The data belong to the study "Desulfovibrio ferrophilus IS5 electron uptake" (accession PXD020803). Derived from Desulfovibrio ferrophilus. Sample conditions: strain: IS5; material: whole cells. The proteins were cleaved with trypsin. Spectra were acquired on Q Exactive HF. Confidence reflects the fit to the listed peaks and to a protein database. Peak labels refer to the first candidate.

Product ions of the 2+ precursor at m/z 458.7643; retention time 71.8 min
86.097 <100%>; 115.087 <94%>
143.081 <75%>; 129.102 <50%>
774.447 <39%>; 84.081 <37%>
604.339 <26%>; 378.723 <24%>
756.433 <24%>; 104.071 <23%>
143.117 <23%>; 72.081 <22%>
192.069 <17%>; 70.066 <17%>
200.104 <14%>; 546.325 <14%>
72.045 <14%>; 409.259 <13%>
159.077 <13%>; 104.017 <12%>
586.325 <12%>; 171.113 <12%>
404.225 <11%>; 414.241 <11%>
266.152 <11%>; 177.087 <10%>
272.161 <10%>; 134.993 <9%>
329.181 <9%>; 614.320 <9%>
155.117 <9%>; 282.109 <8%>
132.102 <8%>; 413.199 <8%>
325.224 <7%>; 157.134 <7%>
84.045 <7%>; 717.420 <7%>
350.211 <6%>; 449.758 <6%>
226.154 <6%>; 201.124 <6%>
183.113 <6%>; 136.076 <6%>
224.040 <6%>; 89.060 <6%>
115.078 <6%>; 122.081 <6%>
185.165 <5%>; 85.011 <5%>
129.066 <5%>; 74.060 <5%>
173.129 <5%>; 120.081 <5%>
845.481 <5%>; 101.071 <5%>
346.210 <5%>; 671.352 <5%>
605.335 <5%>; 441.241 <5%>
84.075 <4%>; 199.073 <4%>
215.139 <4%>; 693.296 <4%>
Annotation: 72.045 -> y1-H2O, 74.060 -> imm T, 86.097 -> imm L/I, 115.087 -> a2, 129.066 -> y2-H2O, 143.081 -> b2, 143.117 -> internal GL-CO, 159.077 -> internal TG, 171.113 -> internal GL, 173.129 -> internal LS-CO, 183.113 -> internal LS-H2O, 200.104 -> b3, 201.124 -> internal LS, 329.181 -> internal AGLS, 350.211 -> y7-H2O^2+, 378.723 -> y8-H2O^2+, 404.225 -> y4, 414.241 -> b9^2+, 449.758 -> precursor-H2O^2+, 586.325 -> y6-H2O, 604.339 -> y6, 717.420 -> y7, 756.433 -> y8-H2O, 774.447 -> y8, 845.481 -> y9
Ranked matches:
#1 AAGLSLRTGA	99%
Mods: none | Molecular formula: C38H69N13O13 | Theoretical neutral mass: 915.5138 Da | Precursor error: +0.3 ppm | Bond coverage: 6 of 9 | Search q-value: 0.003 | Neutral mass: 915.514 Da | Order not fixed by the main ion series: S5-L6, R7-G9